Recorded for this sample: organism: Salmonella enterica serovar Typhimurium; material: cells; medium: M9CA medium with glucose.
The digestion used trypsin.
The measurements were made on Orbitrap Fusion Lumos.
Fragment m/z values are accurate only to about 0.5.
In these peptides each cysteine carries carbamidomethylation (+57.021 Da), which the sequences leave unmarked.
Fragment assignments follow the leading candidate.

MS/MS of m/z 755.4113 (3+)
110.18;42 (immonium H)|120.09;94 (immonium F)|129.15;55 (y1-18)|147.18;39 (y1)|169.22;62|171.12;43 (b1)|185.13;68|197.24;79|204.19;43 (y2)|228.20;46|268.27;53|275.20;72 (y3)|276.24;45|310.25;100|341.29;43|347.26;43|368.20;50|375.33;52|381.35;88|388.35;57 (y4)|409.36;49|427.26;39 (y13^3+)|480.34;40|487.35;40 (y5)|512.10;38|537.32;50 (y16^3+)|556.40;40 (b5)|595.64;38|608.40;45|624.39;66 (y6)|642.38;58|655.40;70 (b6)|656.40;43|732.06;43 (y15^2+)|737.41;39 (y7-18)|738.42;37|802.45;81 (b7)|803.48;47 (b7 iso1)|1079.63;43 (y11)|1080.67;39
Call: (+42.01)-KLNSAVFPSAQGGPLMHVIAGK (0.75)
Precursor neutral mass: 2263.212 Da